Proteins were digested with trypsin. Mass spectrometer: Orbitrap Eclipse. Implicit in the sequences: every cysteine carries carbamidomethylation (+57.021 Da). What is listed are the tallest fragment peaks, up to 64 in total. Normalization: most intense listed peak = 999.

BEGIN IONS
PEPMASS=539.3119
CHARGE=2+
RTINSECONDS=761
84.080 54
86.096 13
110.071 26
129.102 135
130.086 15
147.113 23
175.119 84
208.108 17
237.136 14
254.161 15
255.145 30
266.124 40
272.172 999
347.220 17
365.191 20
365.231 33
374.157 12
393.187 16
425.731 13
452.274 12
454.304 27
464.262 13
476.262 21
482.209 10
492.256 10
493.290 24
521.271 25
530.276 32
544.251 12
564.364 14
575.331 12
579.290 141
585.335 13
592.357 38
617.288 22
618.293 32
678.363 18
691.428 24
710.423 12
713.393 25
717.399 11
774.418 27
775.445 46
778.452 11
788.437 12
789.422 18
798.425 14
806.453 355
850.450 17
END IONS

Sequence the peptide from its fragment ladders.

Converting the precursor at m/z 539.3119 (2+) to neutral mass gives 1076.609 Da.

y ions, from the C-terminus, starting at water plus a proton (19.018):
y1 175.119: +156.101 = R
y2 272.172: +97.053 = P
y? 585.335: +313.163 = residues not identified by this step
y? 713.393: +128.058 = Q
y? 850.450: +137.057 = H
What is left from the last y ion to MH+: 227.17 = maybe K + V; order not shown

b series from the N-terminal end, starting value H+ (1.007):
b? 365.231: +364.224 = residues not identified by this step
b? 493.290: +128.059 = Q
b? 592.357: +99.067 = V
b? 691.428: +99.071 = V
b? 806.453: +115.025 = D
Gap from the last b ion to MH+ - H2O: 253.15 = maybe P + R; order not shown

Reading, N- to C-terminus: [227.17]HQVVDPR (unresolved stretches are given as masses).

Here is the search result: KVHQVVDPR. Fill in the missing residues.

KV accounts for the 227.17 gap (calc. 227.163).
Total: 1076.609 Da calculated, 1076.609 Da from the precursor.

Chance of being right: 99%
Annotated peaks: y1 (175.119), y2 (272.172), y5 (585.335), y6 (713.393), y7 (850.450), y7++ (425.731), b3 (365.231), b4 (493.290), b5 (592.357), b6 (691.428), b7 (806.453), y2-H2O (254.161), y2-NH3 (255.145), b3-H2O (347.220), b4-NH3 (476.262), b5-NH3 (575.331), b7-H2O (788.437), b7-NH3 (789.422), a5 (564.364), int VH (237.136), int HQ (266.124), int VHQ (365.191), int VHQV (464.262), imm. K-NH3 (84.080), imm. H (110.071)